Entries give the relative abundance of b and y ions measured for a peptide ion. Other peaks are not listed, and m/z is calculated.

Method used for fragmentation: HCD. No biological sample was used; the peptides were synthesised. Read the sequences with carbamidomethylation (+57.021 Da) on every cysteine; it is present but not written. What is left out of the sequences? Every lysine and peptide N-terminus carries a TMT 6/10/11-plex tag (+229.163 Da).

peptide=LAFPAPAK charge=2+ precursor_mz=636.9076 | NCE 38
peak(343.254, 50) b1
peak(356.731, 1) y5++
peak(376.276, 24) y1
peak(414.291, 90) b2
peak(447.313, 4) y2
peak(544.366, 88) y3
peak(561.360, 75) b3
peak(615.403, 17) y4
peak(658.413, 4) b4
peak(712.456, 100) y5
peak(729.450, 18) b5
peak(859.524, 20) y6
peak(897.540, 2) b7
peak(930.561, 15) y7

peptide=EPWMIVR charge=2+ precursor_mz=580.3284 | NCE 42
peak(175.119, 100) y1
peak(274.187, 12) y2
peak(359.213, 80) b1
peak(387.271, 8) y3
peak(401.226, 2) y6++
peak(456.266, 15) b2
peak(518.312, 8) y4
peak(642.345, 44) b3
peak(704.391, 5) y5
peak(773.385, 39) b4
peak(801.444, 45) y6
peak(886.469, 8) b5

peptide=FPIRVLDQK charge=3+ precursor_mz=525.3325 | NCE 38
peak(372.242, 18) b4++
peak(376.276, 17) y1
peak(377.239, 43) b1
peak(421.776, 3) b5++
peak(474.291, 3) b2
peak(478.318, 5) b6++
peak(494.311, 2) y6++
peak(504.334, 76) y2
peak(535.832, 100) b7++
peak(587.375, 11) b3
peak(599.379, 45) y8++
peak(619.361, 28) y3
peak(732.445, 13) y4
peak(831.514, 11) y5

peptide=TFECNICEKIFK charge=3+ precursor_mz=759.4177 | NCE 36
peak(331.218, 70) b1
peak(376.276, 78) y1
peak(478.286, 32) b2
peak(497.347, 68) y4++
peak(523.344, 100) y2
peak(561.868, 21) y5++
peak(607.329, 56) b3
peak(636.428, 54) y3
peak(641.883, 44) y6++
peak(698.425, 22) y7++
peak(755.447, 15) y8++
peak(767.360, 20) b4
peak(820.912, 57) b9++
peak(835.462, 33) y9++
peak(877.455, 32) b10++
peak(881.402, 45) b5
peak(899.983, 21) y10++
peak(950.989, 17) b11++
peak(973.518, 43) y11++
peak(993.686, 11) y4
peak(994.487, 22) b6
peak(1122.729, 8) y5
peak(1154.517, 9) b7
peak(1282.759, 18) y6
peak(1509.886, 2) y8
peak(1640.818, 1) b9
peak(1669.917, 1) y9

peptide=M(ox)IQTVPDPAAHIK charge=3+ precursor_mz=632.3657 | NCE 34
peak(313.713, 27) y3++
peak(349.232, 14) y4++
peak(376.276, 30) y1
peak(384.750, 5) y5++
peak(433.276, 100) y6++
peak(489.360, 33) y2
peak(490.290, 6) b2
peak(539.316, 15) y8++
peak(588.851, 1) y9++
peak(618.348, 4) b3
peak(626.419, 20) y3
peak(697.456, 9) y4
peak(703.869, 3) b11++
peak(719.396, 10) b4
peak(760.411, 1) b12++
peak(768.493, 3) y5
peak(818.464, 19) b5
peak(865.546, 9) y6
peak(980.573, 1) y7
peak(1030.544, 16) b7
peak(1077.625, 7) y8
peak(1269.671, 3) b10

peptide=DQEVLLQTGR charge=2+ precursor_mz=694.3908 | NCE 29
peak(175.119, 44) y1
peak(232.140, 7) y2
peak(333.188, 9) y3
peak(345.197, 100) b1
peak(461.247, 24) y4
peak(473.256, 22) b2
peak(574.331, 33) y5
peak(602.298, 57) b3
peak(687.415, 40) y6
peak(701.367, 78) b4
peak(786.483, 55) y7
peak(814.451, 99) b5
peak(915.526, 30) y8
peak(927.535, 61) b6
peak(1043.584, 100) y9
peak(1055.593, 51) b7
peak(1156.641, 15) b8
peak(1213.663, 23) b9

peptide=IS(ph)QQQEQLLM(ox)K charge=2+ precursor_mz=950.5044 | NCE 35
peak(343.254, 96) b1
peak(376.276, 100) y1
peak(510.253, 11) b2
peak(523.311, 25) y2
peak(636.395, 18) y3
peak(638.311, 4) b3
peak(749.479, 6) y4
peak(766.370, 10) b4
peak(877.538, 7) y5
peak(1006.580, 6) y6
peak(1023.471, 8) b6
peak(1134.639, 4) y7
peak(1151.530, 7) b7
peak(1262.698, 7) y8
peak(1264.614, 7) b8